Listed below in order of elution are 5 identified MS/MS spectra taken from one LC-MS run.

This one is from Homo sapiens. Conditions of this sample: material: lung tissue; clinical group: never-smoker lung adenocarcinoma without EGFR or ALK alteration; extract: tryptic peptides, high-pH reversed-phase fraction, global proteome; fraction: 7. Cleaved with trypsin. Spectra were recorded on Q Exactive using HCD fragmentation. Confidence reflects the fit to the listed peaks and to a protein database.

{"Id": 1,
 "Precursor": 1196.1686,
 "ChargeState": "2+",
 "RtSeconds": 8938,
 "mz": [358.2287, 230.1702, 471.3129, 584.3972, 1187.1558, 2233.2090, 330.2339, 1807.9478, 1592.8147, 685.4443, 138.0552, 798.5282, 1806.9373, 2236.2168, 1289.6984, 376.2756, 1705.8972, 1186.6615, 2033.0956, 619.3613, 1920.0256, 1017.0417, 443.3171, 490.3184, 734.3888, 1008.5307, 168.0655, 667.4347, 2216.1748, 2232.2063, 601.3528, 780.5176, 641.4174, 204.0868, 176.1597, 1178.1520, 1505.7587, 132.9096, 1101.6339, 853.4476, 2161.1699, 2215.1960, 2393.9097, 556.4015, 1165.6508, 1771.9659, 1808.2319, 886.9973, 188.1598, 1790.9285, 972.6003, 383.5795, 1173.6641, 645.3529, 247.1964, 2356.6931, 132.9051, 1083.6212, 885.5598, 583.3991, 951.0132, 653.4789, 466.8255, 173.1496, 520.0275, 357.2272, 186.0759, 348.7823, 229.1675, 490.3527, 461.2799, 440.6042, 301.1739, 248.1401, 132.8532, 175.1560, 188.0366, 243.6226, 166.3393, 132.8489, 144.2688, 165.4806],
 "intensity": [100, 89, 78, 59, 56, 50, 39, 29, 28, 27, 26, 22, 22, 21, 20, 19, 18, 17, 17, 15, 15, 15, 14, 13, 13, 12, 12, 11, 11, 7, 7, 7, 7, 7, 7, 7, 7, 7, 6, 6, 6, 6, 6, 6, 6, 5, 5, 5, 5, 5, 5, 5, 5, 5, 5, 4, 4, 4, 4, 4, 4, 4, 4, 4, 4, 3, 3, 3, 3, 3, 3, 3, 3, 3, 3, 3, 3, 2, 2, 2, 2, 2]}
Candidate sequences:
1. [TMT6plex]-QLLTLSSELSQARDENK[TMT6plex] picked at isotope +1 0.99
Protein: Ezrin (EZR, P15311)
Species: Homo sapiens
Fragment annotation:
ion	m/z
y1	376.2756
y2	490.3184
y3	619.3613
y4	734.3888
y9	1289.6984
y9++	645.3529
y12	1592.8147
y13	1705.8972
y13++	853.4476
y14	1806.9373
y15	1920.0256
y16	2033.0956
b1	358.2287
b2	471.3129
b3	584.3972
b4	685.4443
b5	798.5282
b6	885.5598
b7	972.6003
b8	1101.6339
b14	1771.9659
b15++	951.0132
y3-H2O	601.3528
b4-H2O	667.4347
b5-H2O	780.5176
b8-H2O	1083.6212
a1	330.2339
a2	443.3171
a3	556.4015
parent-H2O++	1186.6615
parent-NH3++	1187.1558
intact tag	230.1702
y14 iso1	1807.9478

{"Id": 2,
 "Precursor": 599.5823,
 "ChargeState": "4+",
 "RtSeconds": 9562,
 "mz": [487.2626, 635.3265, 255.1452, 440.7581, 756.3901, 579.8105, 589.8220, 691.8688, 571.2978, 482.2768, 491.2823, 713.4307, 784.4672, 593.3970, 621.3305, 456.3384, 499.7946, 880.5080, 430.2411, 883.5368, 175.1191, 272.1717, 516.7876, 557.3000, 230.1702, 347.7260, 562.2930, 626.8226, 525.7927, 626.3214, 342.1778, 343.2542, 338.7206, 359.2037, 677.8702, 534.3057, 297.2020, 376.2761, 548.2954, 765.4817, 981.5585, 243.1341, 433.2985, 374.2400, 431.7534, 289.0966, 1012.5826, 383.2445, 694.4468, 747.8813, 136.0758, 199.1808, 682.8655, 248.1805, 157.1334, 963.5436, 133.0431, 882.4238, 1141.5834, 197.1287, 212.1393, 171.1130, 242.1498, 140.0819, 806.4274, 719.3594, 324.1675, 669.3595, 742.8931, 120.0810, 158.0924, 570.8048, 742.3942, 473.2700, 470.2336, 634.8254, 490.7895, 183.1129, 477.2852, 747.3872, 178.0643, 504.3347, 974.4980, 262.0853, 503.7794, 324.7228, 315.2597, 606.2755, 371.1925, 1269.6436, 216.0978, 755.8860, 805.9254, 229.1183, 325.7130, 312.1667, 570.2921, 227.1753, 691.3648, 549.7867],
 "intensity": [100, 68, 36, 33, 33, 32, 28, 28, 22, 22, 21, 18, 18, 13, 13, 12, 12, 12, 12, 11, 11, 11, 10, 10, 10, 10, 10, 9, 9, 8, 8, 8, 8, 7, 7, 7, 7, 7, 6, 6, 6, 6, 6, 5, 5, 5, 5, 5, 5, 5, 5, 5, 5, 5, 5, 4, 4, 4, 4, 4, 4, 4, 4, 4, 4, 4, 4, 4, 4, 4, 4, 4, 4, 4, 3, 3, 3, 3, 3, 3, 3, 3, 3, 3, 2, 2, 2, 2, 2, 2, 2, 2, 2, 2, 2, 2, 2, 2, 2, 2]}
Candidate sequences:
1. [TMT6plex]-LLHTADTC[Carbamidomethyl]QLEVALIGASPR picked at isotope +1 0.99
Protein: Glycosylated lysosomal membrane protein (GLMP, Q8WWB7)
Species: Homo sapiens
Fragment annotation:
ion	m/z
y1	175.1191
y2	272.1717
y3	359.2037
y4	430.2411
y5	487.2626
y7	713.4307
y8	784.4672
y9	883.5368
y10	1012.5826
b1	343.2542
b2	456.3384
b3	593.3970
b3++	297.2020
b4	694.4468
b4++	347.7260
b5	765.4817
b5++	383.2445
b6	880.5080
b6++	440.7581
b7	981.5585
b7++	491.2823
b8	1141.5834
b8++	571.2978
b9	1269.6436
b9++	635.3265
b10++	691.8688
b11++	756.3901
b12++	805.9254
y1-NH3	158.0924
y2-NH3	255.1452
y3-NH3	342.1778
y5-NH3	470.2336
b4-H2O++	338.7206
b5-H2O++	374.2400
b6-H2O++	431.7534
b7-H2O	963.5436
b7-H2O++	482.2768
b8-H2O++	562.2930
b9-H2O++	626.3214
b10-H2O++	682.8655
b11-H2O++	747.3872
b11-NH3++	747.8813
a1	315.2597
internal-VA	171.1130
internal-LI-CO	199.1808
internal-GAS	216.0978
internal-LI	227.1753
internal-EV	229.1183
internal-QL	242.1498
internal-LE	243.1341
internal-TC[Carbamidomethyl]	262.0853
internal-C[Carbamidomethyl]Q	289.0966
internal-QLE	371.1925
imm. C(cam)	133.0431
intact tag	230.1702
b9-H2O++ iso1	626.8226
b12++ iso1	806.4274

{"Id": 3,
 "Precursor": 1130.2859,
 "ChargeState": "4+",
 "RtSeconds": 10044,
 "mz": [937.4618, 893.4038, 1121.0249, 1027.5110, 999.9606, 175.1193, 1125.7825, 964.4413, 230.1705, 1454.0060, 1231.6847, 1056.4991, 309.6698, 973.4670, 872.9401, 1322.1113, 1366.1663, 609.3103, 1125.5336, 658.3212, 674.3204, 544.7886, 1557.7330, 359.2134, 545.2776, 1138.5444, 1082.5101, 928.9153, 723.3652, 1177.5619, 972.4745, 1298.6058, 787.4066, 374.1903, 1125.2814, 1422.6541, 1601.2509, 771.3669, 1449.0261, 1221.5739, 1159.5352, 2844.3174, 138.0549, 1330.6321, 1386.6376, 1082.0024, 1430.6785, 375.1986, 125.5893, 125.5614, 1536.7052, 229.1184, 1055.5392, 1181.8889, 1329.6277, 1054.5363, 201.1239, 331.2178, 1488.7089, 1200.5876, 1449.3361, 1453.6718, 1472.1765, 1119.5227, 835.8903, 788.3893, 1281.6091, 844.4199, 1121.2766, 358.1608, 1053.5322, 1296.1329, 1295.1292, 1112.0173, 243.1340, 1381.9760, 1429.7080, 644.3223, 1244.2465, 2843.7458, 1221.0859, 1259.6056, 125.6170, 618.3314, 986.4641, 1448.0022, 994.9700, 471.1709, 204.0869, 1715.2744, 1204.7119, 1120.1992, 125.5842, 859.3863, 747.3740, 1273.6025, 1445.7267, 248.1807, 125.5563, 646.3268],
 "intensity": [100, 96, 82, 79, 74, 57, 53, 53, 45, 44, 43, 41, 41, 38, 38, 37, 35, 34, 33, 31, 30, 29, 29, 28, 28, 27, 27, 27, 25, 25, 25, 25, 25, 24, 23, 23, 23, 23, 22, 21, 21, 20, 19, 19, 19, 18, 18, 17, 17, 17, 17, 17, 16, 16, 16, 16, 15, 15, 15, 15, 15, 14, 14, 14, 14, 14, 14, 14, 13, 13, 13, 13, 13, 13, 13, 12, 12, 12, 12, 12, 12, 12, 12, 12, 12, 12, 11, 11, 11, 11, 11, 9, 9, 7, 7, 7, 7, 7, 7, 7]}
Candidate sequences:
1. [TMT6plex]-EGEELGEGERPEEDAAALELSSDEAVEVEEVIEESRAER picked at isotope +2 0.99
Protein: Caveolae-associated protein 1 (CAVIN1, Q6NZI2)
Species: Homo sapiens
Fragment annotation:
ion	m/z
y1	175.1193
y3	375.1986
y5	618.3314
y5++	309.6698
y6	747.3740
y6++	374.1903
y9++	544.7886
y10++	609.3103
y12	1445.7267
y12++	723.3652
y15++	872.9401
y16++	937.4618
y17++	994.9700
y19++	1082.0024
y20++	1138.5444
y22++	1259.6056
y23++	1295.1292
y25++	1366.1663
y29++	1601.2509
y32+++	1181.8889
y35+++	1281.6091
b1	359.2134
b3	545.2776
b4	674.3204
b5	787.4066
b6	844.4199
b7	973.4670
b9	1159.5352
b10++	658.3212
b12++	771.3669
b13++	835.8903
b14++	893.4038
b15++	928.9153
b16++	964.4413
b17++	999.9606
b18++	1056.4991
b19++	1121.0249
b20++	1177.5619
b21++	1221.0859
b23++	1322.1113
b24++	1386.6376
b38+++	1448.0022
y7-NH3	859.3863
y8-NH3	972.4745
y10-NH3	1200.5876
y11-NH3	1329.6277
y13-NH3	1557.7330
y17-NH3++	986.4641
b10-NH3	1298.6058
b19-H2O++	1112.0173
a1	331.2178
a4	646.3268
parent-H2O++++	1125.2814
parent-NH3++++	1125.5336
internal-LS	201.1239
internal-VE	229.1184
internal-EL	243.1340
internal-EVE	358.1608
internal-PEED	471.1709
intact tag	230.1705
y19++ iso1	1082.5101
parent-NH3++++ iso1	1125.7825
y11-NH3 iso1	1330.6321

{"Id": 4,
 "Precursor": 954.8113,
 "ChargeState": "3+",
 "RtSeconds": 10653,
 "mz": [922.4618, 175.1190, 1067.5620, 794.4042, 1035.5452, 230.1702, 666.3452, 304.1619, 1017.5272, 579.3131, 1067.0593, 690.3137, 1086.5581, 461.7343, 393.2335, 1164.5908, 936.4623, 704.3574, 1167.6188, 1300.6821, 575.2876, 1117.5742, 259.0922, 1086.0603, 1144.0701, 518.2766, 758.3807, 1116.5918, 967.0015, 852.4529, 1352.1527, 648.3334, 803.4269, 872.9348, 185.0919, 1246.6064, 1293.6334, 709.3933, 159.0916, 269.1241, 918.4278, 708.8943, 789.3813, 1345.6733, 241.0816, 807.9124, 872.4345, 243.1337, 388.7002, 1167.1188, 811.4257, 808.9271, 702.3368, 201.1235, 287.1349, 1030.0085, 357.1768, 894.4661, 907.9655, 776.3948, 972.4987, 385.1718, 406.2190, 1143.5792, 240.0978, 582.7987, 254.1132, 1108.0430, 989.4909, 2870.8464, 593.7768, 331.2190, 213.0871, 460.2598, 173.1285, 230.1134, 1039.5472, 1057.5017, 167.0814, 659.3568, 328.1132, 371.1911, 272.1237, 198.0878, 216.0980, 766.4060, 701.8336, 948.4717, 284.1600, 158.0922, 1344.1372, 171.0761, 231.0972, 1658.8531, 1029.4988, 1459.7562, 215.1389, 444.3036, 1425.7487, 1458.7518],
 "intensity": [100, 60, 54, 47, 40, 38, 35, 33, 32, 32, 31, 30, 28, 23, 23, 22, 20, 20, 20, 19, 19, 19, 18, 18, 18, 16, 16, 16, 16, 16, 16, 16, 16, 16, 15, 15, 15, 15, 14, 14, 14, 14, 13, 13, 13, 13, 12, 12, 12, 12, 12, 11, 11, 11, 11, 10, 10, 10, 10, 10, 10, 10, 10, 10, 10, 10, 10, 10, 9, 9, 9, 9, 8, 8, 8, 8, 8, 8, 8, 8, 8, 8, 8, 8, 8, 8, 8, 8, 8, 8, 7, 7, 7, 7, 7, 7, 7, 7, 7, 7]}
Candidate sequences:
1. [TMT6plex]-TEDDVEREAQLVEQWVGLTEER picked at isotope +2 0.99
Protein: Kinesin-like protein KIF13A (KIF13A, Q9H1H9)
Species: Homo sapiens
Fragment annotation:
ion	m/z
y1	175.1190
y2	304.1619
y6	704.3574
y7	803.4269
y9	1117.5742
y10	1246.6064
y11	1345.6733
y12	1458.7518
y18++	1086.0603
y19++	1143.5792
b1	331.2190
b2	460.2598
b3	575.2876
b4	690.3137
b5	789.3813
b6	918.4278
b10++	701.8336
b11++	758.3807
b12++	807.9124
b13++	872.4345
b14++	936.4623
b15++	1029.4988
y1-NH3	158.0922
y2-NH3	287.1349
b7-NH3	1057.5017
b8-NH3++	593.7768
parent-NH3+++	948.4717
internal-VEQ	357.1768
imm. W	159.0916
intact tag	230.1702
b10++ iso1	702.3368
b13++ iso1	872.9348
b15++ iso1	1030.0085
y18++ iso1	1086.5581
y12 iso1	1459.7562

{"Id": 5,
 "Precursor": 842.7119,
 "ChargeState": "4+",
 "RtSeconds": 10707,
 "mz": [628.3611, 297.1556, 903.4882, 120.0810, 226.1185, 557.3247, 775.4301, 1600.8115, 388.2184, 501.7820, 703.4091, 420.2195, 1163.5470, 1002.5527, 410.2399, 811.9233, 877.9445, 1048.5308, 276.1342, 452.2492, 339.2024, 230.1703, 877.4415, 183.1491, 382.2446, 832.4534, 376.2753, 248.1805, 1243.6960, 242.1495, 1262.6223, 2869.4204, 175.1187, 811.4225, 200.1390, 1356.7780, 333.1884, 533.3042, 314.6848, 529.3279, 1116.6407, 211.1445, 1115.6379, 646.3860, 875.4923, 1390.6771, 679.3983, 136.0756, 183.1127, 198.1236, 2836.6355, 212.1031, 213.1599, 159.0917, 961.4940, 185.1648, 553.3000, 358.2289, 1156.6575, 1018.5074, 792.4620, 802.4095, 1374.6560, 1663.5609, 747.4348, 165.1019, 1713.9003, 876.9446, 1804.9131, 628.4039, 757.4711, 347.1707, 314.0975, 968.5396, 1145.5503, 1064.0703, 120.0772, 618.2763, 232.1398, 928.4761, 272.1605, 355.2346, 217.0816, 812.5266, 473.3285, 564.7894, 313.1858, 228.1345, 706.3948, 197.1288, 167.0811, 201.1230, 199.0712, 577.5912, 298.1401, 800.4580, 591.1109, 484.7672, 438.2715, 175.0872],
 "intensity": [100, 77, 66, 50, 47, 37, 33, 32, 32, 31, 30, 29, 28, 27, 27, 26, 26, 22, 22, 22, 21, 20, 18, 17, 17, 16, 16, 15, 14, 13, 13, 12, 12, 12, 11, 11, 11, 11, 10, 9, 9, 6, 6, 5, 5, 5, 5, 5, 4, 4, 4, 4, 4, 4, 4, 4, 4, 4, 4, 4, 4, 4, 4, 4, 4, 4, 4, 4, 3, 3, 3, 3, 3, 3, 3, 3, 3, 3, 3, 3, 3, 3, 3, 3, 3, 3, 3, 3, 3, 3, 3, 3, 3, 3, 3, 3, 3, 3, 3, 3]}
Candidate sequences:
1. [TMT6plex]-QAGAAFQVLQLPQALPIQVDSEEGLLSTGR picked at isotope +2 0.95
Protein: Protocadherin-12 (PCDH12, Q9NPG4)
Species: Homo sapiens
Fragment annotation:
ion	m/z
y1	175.1187
y2	232.1398
y3	333.1884
y4	420.2195
y5	533.3042
y6	646.3860
y7	703.4091
y8	832.4534
y9	961.4940
y10	1048.5308
y11	1163.5470
y12	1262.6223
y13	1390.6771
y15	1600.8115
y16	1713.9003
b1	358.2289
b4	557.3247
b5	628.3611
b6	775.4301
b7	903.4882
b8	1002.5527
b9	1115.6379
b10	1243.6960
b11	1356.7780
y11-H2O	1145.5503
a4	529.3279
a6	747.4348
a7	875.4923
internal-LS-H2O	183.1127
internal-LP-CO	183.1491
internal-VL-CO	185.1648
internal-PQ-CO	198.1236
internal-SE-H2O	199.0712
internal-QV-CO	200.1390
internal-LS	201.1230
internal-LP	211.1445
internal-VL	213.1599
internal-SE	217.0816
internal-PQ	226.1185
internal-QV	228.1345
internal-LQ	242.1495
internal-FQ	276.1342
internal-PQA	297.1556
internal-QAL	313.1858
internal-QLP	339.2024
internal-AFQ	347.1707
internal-LQL	355.2346
internal-LPQA	410.2399
internal-PIQV	438.2715
internal-PIQVD	553.3000
imm. F	120.0810
intact tag	230.1703
b9 iso1	1116.6407